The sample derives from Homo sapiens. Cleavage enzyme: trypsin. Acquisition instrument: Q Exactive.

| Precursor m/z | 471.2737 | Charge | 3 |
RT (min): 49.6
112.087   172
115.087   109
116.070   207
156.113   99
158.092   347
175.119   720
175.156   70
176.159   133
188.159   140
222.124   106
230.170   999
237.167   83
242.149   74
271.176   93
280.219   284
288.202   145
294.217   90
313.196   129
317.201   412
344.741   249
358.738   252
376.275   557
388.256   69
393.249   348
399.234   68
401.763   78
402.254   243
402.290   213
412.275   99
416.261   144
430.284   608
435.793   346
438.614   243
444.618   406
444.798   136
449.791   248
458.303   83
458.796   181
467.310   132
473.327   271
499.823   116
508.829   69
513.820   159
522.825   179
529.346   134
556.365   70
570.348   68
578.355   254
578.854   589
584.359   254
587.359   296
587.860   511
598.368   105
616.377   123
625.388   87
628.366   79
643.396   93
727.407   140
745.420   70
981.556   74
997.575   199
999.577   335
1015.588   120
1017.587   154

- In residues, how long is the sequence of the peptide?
  Residue count: 7.

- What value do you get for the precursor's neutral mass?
  Applying (m/z − 1.00728) × 3 yields 1410.799 Da.

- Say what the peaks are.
  y(1) 175.119, y(2) 288.202, y(3) 416.261, y(4) 529.346, b(1)(2+) 294.217, b(2)(2+) 358.738, y(1)-17 158.092, y(2)-17 271.176, y(3)-17 399.234, y(5)-98 598.368, y(6)-98 727.407, b(3)-98(2+) 393.249, b(4)-98(2+) 449.791, b(5)-98(2+) 513.820, prec-98(3+) 438.614, immonium R-17 112.087, tag ion 230.170

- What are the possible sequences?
    [+229.1629]-K[+229.1629]ES[+79.9663]IQLR (almost certain)

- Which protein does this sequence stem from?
  Macrophage-stimulating protein receptor (MST1R, Q04912), residues 1054 to 1060.